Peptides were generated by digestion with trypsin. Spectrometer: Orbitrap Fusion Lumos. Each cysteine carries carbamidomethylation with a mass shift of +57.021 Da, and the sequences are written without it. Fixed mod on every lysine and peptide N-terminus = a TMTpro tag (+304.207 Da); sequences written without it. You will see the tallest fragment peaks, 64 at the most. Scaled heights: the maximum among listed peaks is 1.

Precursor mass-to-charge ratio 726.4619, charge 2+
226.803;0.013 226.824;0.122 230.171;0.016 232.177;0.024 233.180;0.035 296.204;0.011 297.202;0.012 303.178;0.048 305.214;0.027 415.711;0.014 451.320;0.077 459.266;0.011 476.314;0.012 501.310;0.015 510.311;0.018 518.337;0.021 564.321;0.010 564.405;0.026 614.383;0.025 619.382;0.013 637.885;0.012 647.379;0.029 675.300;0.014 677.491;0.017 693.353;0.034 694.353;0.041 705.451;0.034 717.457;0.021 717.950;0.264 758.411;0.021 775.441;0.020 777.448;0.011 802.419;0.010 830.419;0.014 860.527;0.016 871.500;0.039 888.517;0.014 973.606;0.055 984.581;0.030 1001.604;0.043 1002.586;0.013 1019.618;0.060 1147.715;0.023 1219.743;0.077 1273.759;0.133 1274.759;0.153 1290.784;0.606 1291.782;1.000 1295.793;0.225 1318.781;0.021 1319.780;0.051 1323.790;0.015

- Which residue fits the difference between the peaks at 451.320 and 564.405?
  Here the gap is 113.085, a match for leucine or isoleucine (L/I) with its residue mass of 113.084.

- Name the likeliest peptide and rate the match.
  {"GREQILK": "very likely"}

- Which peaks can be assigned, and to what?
  451.320: y1
564.405: y2
677.491: y3
518.337: b2
647.379: b3
775.441: b4
888.517: b5
1001.604: b6
501.310: b6^2+
758.411: b4-NH3
871.500: b5-NH3
984.581: b6-NH3
619.382: a3
860.527: a5
973.606: a6
717.457: prec-H2O^2+
717.950: prec-NH3^2+
305.214: tag ion

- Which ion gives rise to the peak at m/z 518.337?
  m/z: 518.337 | Ion: b2 | Description: the first 2 residues (GR), charge 1+

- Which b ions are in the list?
  b2, b3, b4, b5 and b6.